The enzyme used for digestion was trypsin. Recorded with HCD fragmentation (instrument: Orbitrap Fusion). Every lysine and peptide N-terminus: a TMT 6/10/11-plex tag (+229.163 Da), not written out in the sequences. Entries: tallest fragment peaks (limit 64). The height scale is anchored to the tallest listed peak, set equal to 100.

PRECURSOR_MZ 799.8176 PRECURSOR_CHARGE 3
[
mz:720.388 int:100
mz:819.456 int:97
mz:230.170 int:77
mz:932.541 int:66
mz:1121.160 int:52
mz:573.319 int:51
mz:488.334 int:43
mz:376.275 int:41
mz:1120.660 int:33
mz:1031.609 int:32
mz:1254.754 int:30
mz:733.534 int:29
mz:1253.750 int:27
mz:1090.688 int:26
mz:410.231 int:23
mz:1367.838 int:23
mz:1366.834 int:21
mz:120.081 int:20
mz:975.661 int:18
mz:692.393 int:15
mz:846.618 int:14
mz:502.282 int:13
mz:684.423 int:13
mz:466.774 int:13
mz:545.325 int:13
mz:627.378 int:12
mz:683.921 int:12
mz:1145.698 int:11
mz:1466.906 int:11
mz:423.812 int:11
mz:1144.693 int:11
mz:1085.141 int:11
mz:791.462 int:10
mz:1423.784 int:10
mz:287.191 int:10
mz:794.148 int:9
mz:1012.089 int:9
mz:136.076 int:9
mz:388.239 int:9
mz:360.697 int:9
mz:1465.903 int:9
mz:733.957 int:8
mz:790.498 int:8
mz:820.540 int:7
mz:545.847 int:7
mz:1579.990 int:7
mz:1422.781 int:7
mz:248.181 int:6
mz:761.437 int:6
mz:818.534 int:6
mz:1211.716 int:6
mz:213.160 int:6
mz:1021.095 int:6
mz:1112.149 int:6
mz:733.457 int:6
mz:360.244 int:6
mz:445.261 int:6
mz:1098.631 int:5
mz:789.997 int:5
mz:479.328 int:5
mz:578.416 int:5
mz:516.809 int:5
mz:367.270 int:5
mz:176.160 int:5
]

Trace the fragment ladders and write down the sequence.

The uncharged mass of the precursor at m/z 799.8176 (3+) is 2396.431 Da.

Here is the y series, read from the C-terminus and starting from water plus a proton (19.018):
y1 376.275: +357.257 = K(+229.16)
y2 733.534: +357.259 = K(+229.16)
y3 846.618: +113.084 = L/I
y4 975.661: +129.043 = E
y5 1090.688: +115.027 = D
y6 1253.750: +163.062 = Y
y7 1366.834: +113.084 = L/I
y8 1465.903: +99.069 = V
What is left from the last y ion to MH+: 931.54 = an unread stretch

b series, read from the N-terminus, beginning at a proton (1.007):
b1 287.191: +286.184 = G with the terminal +229.16
b2 388.239: +101.048 = T
b3 445.261: +57.022 = G
b4 502.282: +57.021 = G
b5 573.319: +71.037 = A
b6 720.388: +147.069 = F
b7 819.456: +99.068 = V
b8 932.541: +113.085 = L/I
b9 1031.609: +99.068 = V
b10 1144.693: +113.084 = L/I
b12 1422.781: +278.088 = a gap consistent with D + Y, or M + M(+15.99)

Calculated mass 2396.429 Da; matched peptide GTGGAFVLVLYDEIKK. Caveat: nothing in these steps tells L from I.

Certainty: very high
Assignments: imm F (120.081), imm Y (136.076), int. VL (213.160), whole tag (230.170), b1 (287.191), a2 (360.244), y2²⁺ (367.270), y1 (376.275), b2 (388.239), y3²⁺ (423.812), b3 (445.261), y4-H2O²⁺ (479.328), y4²⁺ (488.334), b4 (502.282), a5 (545.325), y5²⁺ (545.847), b5 (573.319), y6²⁺ (627.378), y7²⁺ (683.921), y7²⁺ iso1 (684.423), a6 (692.393), b6 (720.388), y8²⁺ (733.457), y2 (733.534), y8²⁺ iso1 (733.957), y9²⁺ (789.997), y9²⁺ iso1 (790.498), a7 (791.462), p-NH3³⁺ (794.148), b7 (819.456), y3 (846.618), b8 (932.541), y4 (975.661), b9 (1031.609), y5 (1090.688), b10 (1144.693), b10 iso1 (1145.698), y6 (1253.750), y6 iso1 (1254.754), y7 (1366.834), y7 iso1 (1367.838), b12 (1422.781), b12 iso1 (1423.784), y8 (1465.903), y8 iso1 (1466.906)